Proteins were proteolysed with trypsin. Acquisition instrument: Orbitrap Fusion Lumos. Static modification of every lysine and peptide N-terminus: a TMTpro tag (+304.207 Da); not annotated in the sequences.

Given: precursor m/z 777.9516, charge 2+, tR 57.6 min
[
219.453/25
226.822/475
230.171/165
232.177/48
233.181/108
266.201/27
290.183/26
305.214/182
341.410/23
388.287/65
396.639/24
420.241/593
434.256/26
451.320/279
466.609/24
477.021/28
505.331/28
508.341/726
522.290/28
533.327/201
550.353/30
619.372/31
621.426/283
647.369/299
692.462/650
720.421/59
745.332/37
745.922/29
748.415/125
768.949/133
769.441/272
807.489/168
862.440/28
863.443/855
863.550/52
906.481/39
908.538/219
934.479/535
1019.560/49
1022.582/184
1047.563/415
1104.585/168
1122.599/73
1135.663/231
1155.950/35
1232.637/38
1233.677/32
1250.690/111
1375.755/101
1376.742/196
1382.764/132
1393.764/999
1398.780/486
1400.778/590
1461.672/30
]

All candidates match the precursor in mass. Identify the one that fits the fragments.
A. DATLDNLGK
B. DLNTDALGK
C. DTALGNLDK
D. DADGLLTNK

Select B (DLNTDALGK). The b and y ions that match come to 8 for A, 16 for B, 4 for C and 4 for D.

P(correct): 99%
Labelled peaks: 451.320 [y(1)]; 508.341 [y(2)]; 621.426 [y(3)]; 692.462 [y(4)]; 807.489 [y(5)]; 908.538 [y(6)]; 1022.582 [y(7)]; 1135.663 [y(8)]; 420.241 [b(1)]; 533.327 [b(2)]; 647.369 [b(3)]; 748.415 [b(4)]; 863.443 [b(5)]; 934.479 [b(6)]; 1047.563 [b(7)]; 1104.585 [b(8)]; 505.331 [a(2)]; 619.372 [a(3)]; 720.421 [a(4)]; 906.481 [a(6)]; 768.949 [precursor-H2O²⁺]; 769.441 [precursor-NH3²⁺]; 305.214 [tag ion]